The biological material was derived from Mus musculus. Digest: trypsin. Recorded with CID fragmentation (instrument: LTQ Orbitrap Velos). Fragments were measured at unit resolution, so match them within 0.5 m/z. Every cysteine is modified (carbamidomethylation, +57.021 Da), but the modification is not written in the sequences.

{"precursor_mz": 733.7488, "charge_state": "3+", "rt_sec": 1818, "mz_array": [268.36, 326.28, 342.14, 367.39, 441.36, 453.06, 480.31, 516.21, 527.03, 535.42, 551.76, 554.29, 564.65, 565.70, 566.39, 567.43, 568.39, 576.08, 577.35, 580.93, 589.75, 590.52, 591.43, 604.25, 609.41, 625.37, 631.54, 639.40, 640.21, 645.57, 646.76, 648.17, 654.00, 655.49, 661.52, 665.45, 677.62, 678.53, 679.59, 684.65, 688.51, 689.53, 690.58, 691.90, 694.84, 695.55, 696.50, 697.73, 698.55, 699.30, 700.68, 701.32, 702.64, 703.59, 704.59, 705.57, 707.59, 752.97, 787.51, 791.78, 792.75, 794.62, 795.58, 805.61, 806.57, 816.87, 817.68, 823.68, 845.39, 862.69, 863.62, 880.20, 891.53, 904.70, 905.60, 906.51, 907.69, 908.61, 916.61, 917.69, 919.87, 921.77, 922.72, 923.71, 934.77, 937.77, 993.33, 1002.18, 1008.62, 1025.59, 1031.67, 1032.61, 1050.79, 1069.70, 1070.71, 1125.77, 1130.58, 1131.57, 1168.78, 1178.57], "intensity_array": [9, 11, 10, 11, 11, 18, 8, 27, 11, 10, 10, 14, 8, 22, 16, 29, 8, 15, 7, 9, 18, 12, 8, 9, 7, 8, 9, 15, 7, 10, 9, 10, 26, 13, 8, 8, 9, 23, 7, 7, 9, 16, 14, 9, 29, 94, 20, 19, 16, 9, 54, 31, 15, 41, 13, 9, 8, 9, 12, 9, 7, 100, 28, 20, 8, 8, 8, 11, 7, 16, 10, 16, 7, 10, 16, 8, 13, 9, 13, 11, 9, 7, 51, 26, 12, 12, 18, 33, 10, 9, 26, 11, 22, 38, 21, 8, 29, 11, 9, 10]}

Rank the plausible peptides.
VPEDLK[Label:13C(6)15N(2)]DPEVFQVQSLVLK[Label:13C(6)15N(2)]
Confidence: 0.99

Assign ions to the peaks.
794.62 y7, 695.55 y6, 922.72 y8, 703.59 b12²⁺, 1069.70 y9, 1002.18 y17²⁺, 1130.58 b10, 567.43 y5, 795.58 y7+i, 923.71 y8+i, 1031.67 b9, 1050.79 y18²⁺, 1070.71 y9+i, 696.50 y6+i, 805.61 b7, 880.20 y15²⁺, 639.40 b11²⁺, 554.29 b5, 787.51 b7-H2O, 937.77 y16²⁺, 1032.61 b9+i, 441.36 b4, 823.68 y14²⁺, 367.39 y3, 1131.57 b10+i, 326.28 b3, 535.42 y9²⁺, 904.70 y8-H2O, 752.97 b13²⁺, 268.36 y2, 1168.78 y10, 480.31 y4, 806.57 b7+i, 568.39 y5+i

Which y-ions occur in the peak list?
y2, y3, y4, y5, y6, y7, y8, y9, y10, y14, y15, y16, y17 and y18.

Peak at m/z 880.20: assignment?
That peak, m/z 880.20, is y15²⁺: the last 15 residues (LKDPEVFQVQSLVLK), charge 2+.

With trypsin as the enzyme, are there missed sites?
No.